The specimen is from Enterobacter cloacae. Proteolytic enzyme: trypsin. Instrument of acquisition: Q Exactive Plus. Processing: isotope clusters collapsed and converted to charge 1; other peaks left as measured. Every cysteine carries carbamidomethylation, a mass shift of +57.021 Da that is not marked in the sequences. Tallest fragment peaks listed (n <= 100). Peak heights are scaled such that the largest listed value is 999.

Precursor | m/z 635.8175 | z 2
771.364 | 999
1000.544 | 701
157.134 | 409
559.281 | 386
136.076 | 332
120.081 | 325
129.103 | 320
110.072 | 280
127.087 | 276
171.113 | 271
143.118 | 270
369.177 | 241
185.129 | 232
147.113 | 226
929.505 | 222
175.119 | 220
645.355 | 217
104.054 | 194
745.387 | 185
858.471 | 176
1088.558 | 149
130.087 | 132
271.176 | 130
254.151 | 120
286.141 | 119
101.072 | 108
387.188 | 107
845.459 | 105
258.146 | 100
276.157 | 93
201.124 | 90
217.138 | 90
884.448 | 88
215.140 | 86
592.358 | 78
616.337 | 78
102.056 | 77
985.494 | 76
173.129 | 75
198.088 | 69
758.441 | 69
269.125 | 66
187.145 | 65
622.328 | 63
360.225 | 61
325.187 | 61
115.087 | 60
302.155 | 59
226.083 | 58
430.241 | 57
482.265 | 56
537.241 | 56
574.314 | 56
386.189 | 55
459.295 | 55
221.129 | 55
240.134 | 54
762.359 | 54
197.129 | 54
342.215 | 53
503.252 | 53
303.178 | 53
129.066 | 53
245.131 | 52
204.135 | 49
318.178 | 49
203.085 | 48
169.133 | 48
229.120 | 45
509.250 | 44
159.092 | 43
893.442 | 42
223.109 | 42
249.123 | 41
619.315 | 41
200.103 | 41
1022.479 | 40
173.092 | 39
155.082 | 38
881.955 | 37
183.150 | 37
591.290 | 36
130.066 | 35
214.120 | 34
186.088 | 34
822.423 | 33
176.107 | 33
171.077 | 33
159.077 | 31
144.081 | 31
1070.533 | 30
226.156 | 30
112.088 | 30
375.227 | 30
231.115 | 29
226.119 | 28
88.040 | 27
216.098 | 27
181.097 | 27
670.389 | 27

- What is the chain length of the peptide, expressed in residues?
  Its length is 12 residues.

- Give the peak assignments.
  * 88.040 = Imm-D
* 102.056 = Imm-E
* 112.088 = Imm-R-NH3
* 175.119 = y1
* 258.146 = a3
* 286.141 = b3
* 369.177 = b4-H2O
* 386.189 = y7++
* 387.188 = b4
* 430.241 = y4
* 482.265 = b5-H2O
* 559.281 = y5
* 771.364 = y7
* 884.448 = y8
* 985.494 = y9

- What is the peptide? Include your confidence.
  1. GDLTLPDEPTGR | 98%

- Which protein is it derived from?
  Tar ligand binding domain-containing protein (HWQ14_16710, A0A7H8UHM9), residues 247 to 258.

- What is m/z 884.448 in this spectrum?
  Ion y8 is the peak at m/z 884.448: the last 8 residues (LPDEPTGR), charge 1+.